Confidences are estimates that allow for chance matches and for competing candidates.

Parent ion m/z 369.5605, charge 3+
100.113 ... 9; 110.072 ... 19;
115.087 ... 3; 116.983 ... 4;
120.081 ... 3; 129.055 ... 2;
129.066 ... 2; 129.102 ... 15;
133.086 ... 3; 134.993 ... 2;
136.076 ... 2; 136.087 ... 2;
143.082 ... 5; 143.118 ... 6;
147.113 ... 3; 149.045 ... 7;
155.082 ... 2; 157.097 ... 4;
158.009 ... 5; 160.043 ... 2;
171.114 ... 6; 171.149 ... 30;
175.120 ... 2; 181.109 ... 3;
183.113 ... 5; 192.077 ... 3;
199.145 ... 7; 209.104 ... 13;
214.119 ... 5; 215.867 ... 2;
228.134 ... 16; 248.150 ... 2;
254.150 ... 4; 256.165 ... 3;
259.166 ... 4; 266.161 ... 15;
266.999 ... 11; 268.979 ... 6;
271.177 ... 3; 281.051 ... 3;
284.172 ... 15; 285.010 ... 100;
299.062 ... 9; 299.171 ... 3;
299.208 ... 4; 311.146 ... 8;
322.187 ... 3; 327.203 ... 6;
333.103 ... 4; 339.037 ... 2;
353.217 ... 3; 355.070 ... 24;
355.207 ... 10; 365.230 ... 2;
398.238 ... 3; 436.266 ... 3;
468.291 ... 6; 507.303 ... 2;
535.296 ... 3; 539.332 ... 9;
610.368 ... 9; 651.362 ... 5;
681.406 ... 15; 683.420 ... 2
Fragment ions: {"147.11": "y1 +K", "171.11": "y3++ +PP", "143.08": "b2 +AA", "256.17": "b3 +L", "353.22": "b4 +P", "610.37": "b7 +IGS", "129.10": "y1-H2O", "115.09": "a2"}
Likeliest peptide: AALPIGSRPPK
ID confidence: 0.60
Other contenders: other (0.40)
Observed mass: 1105.660 Da

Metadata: Proteolytic enzyme: trypsin. Data acquired on Q Exactive HF.